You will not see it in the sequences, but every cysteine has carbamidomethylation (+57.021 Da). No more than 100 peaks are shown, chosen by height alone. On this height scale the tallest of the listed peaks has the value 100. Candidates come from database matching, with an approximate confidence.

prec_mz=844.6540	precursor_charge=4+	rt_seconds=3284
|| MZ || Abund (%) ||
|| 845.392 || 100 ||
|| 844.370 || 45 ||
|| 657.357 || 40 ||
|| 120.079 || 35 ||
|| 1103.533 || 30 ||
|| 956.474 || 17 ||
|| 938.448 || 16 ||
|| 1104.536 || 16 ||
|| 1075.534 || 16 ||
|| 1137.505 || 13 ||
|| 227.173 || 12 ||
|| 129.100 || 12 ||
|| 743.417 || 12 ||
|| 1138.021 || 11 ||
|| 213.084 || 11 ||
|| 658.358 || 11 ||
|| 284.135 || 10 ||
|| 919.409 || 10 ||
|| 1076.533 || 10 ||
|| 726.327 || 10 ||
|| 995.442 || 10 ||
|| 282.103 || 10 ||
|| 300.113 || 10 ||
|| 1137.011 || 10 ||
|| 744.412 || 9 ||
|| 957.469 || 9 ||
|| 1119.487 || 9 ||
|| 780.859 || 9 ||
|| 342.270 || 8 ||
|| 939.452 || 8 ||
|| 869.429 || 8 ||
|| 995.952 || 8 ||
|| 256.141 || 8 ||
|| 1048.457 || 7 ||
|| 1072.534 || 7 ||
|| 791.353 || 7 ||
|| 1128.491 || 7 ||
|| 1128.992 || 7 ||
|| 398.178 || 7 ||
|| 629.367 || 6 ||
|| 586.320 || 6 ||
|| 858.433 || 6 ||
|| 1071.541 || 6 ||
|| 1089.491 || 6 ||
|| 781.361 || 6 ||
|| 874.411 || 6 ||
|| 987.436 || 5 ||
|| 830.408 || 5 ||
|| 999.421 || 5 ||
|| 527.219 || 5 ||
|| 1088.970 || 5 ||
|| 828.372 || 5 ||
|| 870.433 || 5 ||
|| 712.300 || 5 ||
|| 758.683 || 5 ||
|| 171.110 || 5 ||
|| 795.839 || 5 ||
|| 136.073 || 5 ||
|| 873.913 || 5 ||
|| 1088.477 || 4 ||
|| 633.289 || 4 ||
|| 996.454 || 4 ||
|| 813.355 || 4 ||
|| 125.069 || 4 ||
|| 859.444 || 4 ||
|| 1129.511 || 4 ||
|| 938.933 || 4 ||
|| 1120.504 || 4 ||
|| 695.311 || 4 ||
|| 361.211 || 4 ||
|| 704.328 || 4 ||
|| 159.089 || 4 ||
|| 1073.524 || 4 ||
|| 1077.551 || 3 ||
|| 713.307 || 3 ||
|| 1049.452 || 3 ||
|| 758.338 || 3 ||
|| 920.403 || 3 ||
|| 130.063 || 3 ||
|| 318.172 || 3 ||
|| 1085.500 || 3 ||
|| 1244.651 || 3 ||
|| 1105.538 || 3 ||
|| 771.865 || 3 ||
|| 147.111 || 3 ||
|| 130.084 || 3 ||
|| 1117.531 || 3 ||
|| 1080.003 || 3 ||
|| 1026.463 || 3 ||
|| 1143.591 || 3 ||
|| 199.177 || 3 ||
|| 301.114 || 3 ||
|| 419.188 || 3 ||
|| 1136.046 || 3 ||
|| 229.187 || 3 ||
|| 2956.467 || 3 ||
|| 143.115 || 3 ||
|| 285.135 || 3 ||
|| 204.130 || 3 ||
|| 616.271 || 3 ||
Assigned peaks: 120.08 (Imm-F), 129.10 (y1-H2O), 130.08 (y1-NH3), 147.11 (y1), 159.09 (Imm-W), 204.13 (y2), 213.08 (internal-PD), 256.14 (internal-PW-CO), 282.10 (internal-PDS-H2O), 284.14 (internal-PW), 285.14 (internal-PW isotope), 300.11 (internal-PDS), 301.11 (internal-PDS isotope), 318.17 (y3), 398.18 (internal-PWN), 527.22 (internal-PWNE), 586.32 (b5), 616.27 (y6-NH3), 629.37 (a6), 633.29 (y6), 657.36 (b6), 658.36 (b6 isotope), 704.33 (y7), 758.34 (y22 3+), 771.87 (y16-H2O 2+), 780.86 (y16 2+), 781.36 (y16 2+ isotope), 791.35 (y8), 830.41 (y17 2+), 869.43 (b8), 870.43 (b8 isotope), 873.91 (y18 2+), 874.41 (y18 2+ isotope), 919.41 (y10), 938.45 (y19 2+), 956.47 (b9), 995.44 (y20 2+), 995.95 (y20 2+ isotope), 996.45 (y20 2+ 2nd isotope), 1048.46 (y11), 1049.45 (y11 isotope), 1075.53 (a10), 1076.53 (a10 isotope), 1088.48 (y21 2+), 1088.97 (y21 2+ isotope), 1103.53 (b10), 1104.54 (b10 isotope), 1105.54 (b10 2nd isotope), 1119.49 (y12), 1120.50 (b20-NH3 2+), 1128.49 (y22-NH3 2+), 1128.99 (y22-NH3 2+ isotope), 1137.01 (y22 2+), 1137.51 (y22 2+ isotope)
Best match: RQTSLAPDSFPWNESVGQQKAEGASANNSNGK (confident)
Chemical formula: C141H219N45O52
Calculated mass: 3374.5876 Da
Cleavages seen: 20 of 31
Residues whose order the peaks leave open: R1-L5, P7-D8, G17-K20, G23-A24, N27-S29

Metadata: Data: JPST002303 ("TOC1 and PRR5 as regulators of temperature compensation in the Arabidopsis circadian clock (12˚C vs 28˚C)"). Sample: Arabidopsis thaliana. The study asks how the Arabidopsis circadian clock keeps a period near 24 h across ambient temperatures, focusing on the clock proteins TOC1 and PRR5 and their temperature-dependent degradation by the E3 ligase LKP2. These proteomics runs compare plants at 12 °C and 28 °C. Proteins were subjected to digestion with trypsin. Data were collected with HCD fragmentation on Orbitrap Exploris 480.